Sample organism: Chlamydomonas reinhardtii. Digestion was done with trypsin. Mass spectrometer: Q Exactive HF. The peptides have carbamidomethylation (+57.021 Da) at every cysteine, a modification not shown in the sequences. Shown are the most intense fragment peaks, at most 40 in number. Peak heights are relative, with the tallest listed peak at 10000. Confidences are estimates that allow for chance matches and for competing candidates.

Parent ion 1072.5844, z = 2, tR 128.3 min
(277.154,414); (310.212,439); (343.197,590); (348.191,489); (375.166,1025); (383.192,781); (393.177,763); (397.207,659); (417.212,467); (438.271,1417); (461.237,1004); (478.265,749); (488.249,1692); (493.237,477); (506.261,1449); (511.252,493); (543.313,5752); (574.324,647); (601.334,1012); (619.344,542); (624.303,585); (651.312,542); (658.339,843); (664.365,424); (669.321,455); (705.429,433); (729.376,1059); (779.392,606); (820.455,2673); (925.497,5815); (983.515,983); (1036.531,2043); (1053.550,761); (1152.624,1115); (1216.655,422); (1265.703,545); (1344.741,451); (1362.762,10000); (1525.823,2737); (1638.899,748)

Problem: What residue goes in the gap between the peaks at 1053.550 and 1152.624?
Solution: Gap: 99.074 | Match: valine (V) | Residue mass: 99.068

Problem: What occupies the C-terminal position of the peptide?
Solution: Lysine [K].

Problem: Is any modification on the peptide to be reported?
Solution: Nope.

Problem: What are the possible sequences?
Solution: LSAAYLYPLVQPVADPALDK (very strong, 99%)

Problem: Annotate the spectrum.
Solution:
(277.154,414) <int. YL>; (310.212,439) <int. PLV>; (343.197,590) <b4>; (348.191,489) <int. AYL>; (375.166,1025) <n/a>; (383.192,781) <int. PVAD>; (393.177,763) <int. SAAY>; (397.207,659) <int. DPAL>; (417.212,467) <n/a>; (438.271,1417) <int. PLVQ>; (461.237,1004) <n/a>; (478.265,749) <a5>; (488.249,1692) <b5-H2O>; (493.237,477) <n/a>; (506.261,1449) <b5>; (511.252,493) <int. AYLY>; (543.313,5752) <y5>; (574.324,647) <n/a>; (601.334,1012) <b6-H2O>; (619.344,542) <b6>; (624.303,585) <n/a>; (651.312,542) <n/a>; (658.339,843) <y6>; (664.365,424) <n/a>; (669.321,455) <n/a>; (705.429,433) <n/a>; (729.376,1059) <y7>; (779.392,606) <n/a>; (820.455,2673) <n/a>; (925.497,5815) <y9>; (983.515,983) <n/a>; (1036.531,2043) <y10-NH3>; (1053.550,761) <y10>; (1152.624,1115) <y11>; (1216.655,422) <n/a>; (1265.703,545) <y12>; (1344.741,451) <y13-H2O>; (1362.762,10000) <y13>; (1525.823,2737) <y14>; (1638.899,748) <y15>

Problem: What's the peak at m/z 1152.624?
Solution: The ion at m/z 1152.624 is y11, corresponding to the last 11 residues (VQPVADPALDK), charge 1+.